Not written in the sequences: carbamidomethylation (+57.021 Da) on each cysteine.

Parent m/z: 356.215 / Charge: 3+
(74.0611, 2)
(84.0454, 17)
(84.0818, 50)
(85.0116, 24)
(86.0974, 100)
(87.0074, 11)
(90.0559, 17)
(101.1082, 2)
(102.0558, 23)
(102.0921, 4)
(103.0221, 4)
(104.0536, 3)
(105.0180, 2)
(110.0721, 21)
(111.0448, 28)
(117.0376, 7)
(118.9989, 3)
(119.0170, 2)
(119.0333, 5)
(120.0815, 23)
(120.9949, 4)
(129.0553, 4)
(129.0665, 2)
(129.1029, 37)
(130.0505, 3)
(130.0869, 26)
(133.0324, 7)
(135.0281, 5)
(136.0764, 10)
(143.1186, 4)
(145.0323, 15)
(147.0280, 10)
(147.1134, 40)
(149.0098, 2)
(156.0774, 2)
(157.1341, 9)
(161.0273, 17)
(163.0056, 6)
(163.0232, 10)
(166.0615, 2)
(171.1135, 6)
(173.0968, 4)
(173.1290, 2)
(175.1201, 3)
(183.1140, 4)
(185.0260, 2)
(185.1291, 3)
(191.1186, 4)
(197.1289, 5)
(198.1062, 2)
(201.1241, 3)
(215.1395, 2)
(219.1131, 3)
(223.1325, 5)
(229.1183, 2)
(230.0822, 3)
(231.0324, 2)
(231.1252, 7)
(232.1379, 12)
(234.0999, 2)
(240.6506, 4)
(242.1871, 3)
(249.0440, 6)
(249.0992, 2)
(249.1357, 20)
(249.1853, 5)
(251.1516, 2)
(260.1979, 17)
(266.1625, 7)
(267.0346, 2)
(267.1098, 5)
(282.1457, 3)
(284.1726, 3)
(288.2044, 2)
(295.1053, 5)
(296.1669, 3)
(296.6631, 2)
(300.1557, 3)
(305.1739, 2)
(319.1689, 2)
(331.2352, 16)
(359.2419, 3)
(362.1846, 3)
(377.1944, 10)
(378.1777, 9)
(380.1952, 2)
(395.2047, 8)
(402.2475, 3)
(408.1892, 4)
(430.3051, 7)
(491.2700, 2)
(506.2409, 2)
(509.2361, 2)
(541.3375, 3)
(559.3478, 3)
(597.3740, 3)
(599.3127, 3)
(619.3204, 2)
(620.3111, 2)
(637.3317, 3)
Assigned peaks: 147.1134 (y1) | 74.0611 (y1++) | 260.1979 (y2) | 331.2352 (y3) | 430.3051 (y4) | 559.3478 (y5) | 266.1625 (b2) | 395.2047 (b3) | 198.1062 (b3++) | 637.3317 (b5) | 319.1689 (b5++) | 129.1029 (y1-H2O) | 130.0869 (y1-NH3) | 242.1871 (y2-H2O) | 541.3375 (y5-H2O) | 249.1357 (b2-NH3) | 377.1944 (b3-H2O) | 378.1777 (b3-NH3) | 619.3204 (b5-H2O) | 620.3111 (b5-NH3) | 101.1082 (a1) | 282.1457 (internal-EVA-H2O) | 300.1557 (internal-EVA) | 362.1846 (internal-HEI-H2O) | 380.1952 (internal-HEI) | 509.2361 (internal-HEIE) | 84.0454 (imm E-H2O) | 84.0818 (imm K-NH3) | 86.0974 (imm L/I) | 102.0558 (imm E) | 110.0721 (imm H)
Suggested sequence: KHEIEVALK - near certain, 99%
Modifications: none | Formula: C48H83N13O14 | Calculated monoisotopic mass: 1065.6182 Da | Cleavages seen: 7 of 8 | Observed mass: 1065.623 Da

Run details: The study covers Candidatus Kuenenia stuttgartensis and Candidatus Brocadia sapporoensis. Experimental condition: material: enrichment culture biomass. Proteins were digested with trypsin. Setup: Q Exactive, HCD.